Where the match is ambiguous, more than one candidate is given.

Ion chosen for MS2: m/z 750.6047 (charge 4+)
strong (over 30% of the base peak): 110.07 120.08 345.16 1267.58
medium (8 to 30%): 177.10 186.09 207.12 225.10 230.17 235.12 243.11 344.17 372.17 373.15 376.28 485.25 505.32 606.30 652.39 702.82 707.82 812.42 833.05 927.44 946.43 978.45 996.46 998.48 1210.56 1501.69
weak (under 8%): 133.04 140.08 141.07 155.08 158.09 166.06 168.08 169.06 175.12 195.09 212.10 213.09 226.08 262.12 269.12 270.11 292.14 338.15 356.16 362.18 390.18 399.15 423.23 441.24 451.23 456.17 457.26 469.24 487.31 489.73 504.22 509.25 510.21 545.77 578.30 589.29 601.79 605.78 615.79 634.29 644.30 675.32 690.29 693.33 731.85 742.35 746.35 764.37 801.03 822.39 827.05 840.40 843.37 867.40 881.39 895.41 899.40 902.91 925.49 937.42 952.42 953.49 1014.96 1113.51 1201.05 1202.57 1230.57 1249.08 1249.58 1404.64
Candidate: QGGFLPGGGSLHSAMTPHGPDADC(cam)FEK(tmt) - 99%
Modified residues: carbamidomethylation on C24 and a TMT 6/10/11-plex tag on K27 | Precursor error: -0.3 ppm | Matched intensity: 73% | Bond coverage: 19 of 26 | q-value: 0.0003 | Observed mass: 2998.390 Da | Order not shown by the fragments: Q1-G2, P6-L11, M15-T16
Peak labels: 376.28 = y1 +K(tmt), 505.32 = y2 +E, 652.39 = y3 +F, 812.42 = y4 +C(cam), 927.44 = y5 +D, 998.48 = y6 +A, 1113.51 = y7 +D, 1210.56 = y8 +P, 605.78 = y8++, 1267.58 = y9 +G, 634.29 = y9++, 1404.64 = y10 +H, 702.82 = y10++, 1501.69 = y11 +P, 867.40 = y13++ +MT, 902.91 = y14++ +A, 946.43 = y15++ +S, 1014.96 = y16++ +H, 1249.08 = y22++, 833.05 = y22+++, 186.09 = b2 +QG, 243.11 = b3 +G, 390.18 = b4 +F, 487.31 = y2-H2O, 742.35 = y11-H2O++, 937.42 = y15-H2O++, 168.08 = b2-H2O, 169.06 = b2-NH3, 225.10 = b3-H2O, 226.08 = b3-NH3, 372.17 = b4-H2O, 373.15 = b4-NH3, 485.25 = b5-H2O, 840.40 = b10-H2O, 953.49 = b11-H2O, 545.77 = b12-H2O++, 589.29 = b13-H2O++, 158.09 = a2, 362.18 = a4, 746.35 = p-NH3++++, 155.08 = internal-PG, 195.09 = internal-HG, 207.12 = internal-PH-CO, 212.10 = internal-PGG, 213.09 = internal-PD, 235.12 = internal-PH, 262.12 = internal-GGF, 269.12 = internal-PGGG, 270.11 = internal-GPD, 292.14 = internal-PHG, 356.16 = internal-PGGGS, 399.15 = internal-PDAD, 469.24 = internal-PGGGSL, 504.22 = internal-PHGPD, 110.07 = H immonium, 120.08 = F immonium, 133.04 = C(cam) immonium, 230.17 = whole tag, 1249.58 = y22++ 13C

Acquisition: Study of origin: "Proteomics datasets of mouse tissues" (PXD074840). organism=Mus musculus. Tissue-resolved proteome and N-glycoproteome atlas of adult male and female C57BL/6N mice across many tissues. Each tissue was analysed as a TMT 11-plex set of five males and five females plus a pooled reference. Conditions of this sample: strain: C57BL/6N; sex: male and female mixed in TMT set. Protease for the digest: trypsin. These are HCD spectra acquired on Orbitrap Exploris 240.